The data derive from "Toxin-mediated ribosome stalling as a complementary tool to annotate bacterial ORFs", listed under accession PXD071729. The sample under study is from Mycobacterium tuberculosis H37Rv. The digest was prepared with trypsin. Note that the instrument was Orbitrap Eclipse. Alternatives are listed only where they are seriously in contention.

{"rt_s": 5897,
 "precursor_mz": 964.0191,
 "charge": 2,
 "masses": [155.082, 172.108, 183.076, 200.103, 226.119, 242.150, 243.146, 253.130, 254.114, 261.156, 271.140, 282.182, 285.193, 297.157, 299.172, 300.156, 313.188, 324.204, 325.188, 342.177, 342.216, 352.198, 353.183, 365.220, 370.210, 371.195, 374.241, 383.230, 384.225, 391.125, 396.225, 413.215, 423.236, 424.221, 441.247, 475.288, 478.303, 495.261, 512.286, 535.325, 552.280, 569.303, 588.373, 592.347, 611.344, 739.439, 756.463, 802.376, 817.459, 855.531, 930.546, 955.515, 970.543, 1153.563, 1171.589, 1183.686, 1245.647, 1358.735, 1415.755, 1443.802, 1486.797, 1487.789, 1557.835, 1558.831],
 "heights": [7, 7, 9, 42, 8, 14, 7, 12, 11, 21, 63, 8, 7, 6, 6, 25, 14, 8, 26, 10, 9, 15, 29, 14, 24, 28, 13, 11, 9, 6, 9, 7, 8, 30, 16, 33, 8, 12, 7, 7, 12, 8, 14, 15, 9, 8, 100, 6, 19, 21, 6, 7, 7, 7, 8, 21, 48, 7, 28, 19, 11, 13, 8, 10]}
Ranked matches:
1. QAAVAAGIGW[+31.9898]DVPALTINK (0.85)
Modified residues: dioxidation on W10
Formula: C86H139N23O27
Intensity explained: 72%
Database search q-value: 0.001
From protein: Probable acetyl-CoA acetyltransferase (fadA4, P9WG69)
Taxon: Mycobacterium tuberculosis
Observed mass: 1926.024 Da
Residues the ladder does not order: Q1-A2, G9-D11, P13-A14, N18-K19
Peak annotations: 172.108: a2, 183.076: b2-NH3, 200.103: b2, 242.150: int AAV, 243.146: a3, 253.130: b3-H2O, 254.114: b3-NH3, 261.156: y2, 271.140: b3, 282.182: int PAL, 299.172: int VAAG, 313.188: int AAVA, 342.216: a4, 352.198: b4-H2O, 353.183: b4-NH3, 370.210: b4, 374.241: y3, 383.230: int PALT, 391.125: int GW[+31.9898]D, 423.236: b5-H2O, 424.221: b5-NH3, 441.247: b5, 475.288: y4, 495.261: b6-NH3, 512.286: b6, 552.280: b7-NH3, 569.303: b7, 588.373: y5, 739.439: y7-NH3, 756.463: y7, 855.531: y8, 955.515: precursor-NH3 2+, 1153.563: b12-H2O, 1245.647: y11, 1358.735: y12, 1415.755: y13, 1486.797: y14, 1487.789: y14 13C, 1557.835: y15, 1558.831: y15 13C